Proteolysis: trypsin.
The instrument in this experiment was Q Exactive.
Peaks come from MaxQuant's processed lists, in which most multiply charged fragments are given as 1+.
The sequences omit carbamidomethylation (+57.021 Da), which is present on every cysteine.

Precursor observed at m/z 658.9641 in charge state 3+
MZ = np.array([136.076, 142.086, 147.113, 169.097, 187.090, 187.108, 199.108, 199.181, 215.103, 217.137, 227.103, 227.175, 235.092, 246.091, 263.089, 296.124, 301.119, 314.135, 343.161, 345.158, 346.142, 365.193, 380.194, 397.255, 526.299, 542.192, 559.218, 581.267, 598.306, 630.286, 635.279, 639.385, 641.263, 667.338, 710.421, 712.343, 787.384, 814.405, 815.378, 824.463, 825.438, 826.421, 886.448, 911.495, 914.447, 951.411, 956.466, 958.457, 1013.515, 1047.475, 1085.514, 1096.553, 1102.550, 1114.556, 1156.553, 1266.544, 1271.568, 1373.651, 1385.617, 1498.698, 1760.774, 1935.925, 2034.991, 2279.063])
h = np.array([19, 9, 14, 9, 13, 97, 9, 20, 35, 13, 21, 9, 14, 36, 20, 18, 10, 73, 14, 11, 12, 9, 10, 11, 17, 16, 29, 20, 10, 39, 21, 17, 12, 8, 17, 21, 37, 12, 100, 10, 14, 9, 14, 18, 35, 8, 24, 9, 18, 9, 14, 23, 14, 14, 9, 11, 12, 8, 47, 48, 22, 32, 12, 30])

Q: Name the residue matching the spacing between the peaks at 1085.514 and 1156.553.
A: It works out to 71.039, which fits alanine (A) (residue mass 71.037).

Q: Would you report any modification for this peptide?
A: No, there is none to report.

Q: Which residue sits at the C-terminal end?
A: K, that is, lysine.

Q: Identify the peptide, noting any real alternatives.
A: DVMMINDAEMINCYKK
P(correct): 99%

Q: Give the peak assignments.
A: 147.113: y1 | 598.306: y4 | 712.343: y5 | 825.438: y6 | 956.466: y7 | 1085.514: y8 | 1156.553: y9 | 1271.568: y10 | 1385.617: y11 | 1498.698: y12 | 815.378: y13^2+ | 1760.774: y14 | 215.103: b2 | 346.142: b3 | 581.267: y4-NH3 | 187.108: a2 | 343.161: internal-IND | 136.076: immonium Y

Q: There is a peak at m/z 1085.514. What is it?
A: m/z: 1085.514 | Ion: y8 | Description: the last 8 residues (EMINCYKK), charge 1+

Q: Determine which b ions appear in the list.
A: b2 and b3.

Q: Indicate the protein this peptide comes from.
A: dihydropyrimidinase (NEMVEDRAFT_v1g161336, A7RPQ7), residues 166 to 181.

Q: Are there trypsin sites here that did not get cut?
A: Total missed: 1 (after K15).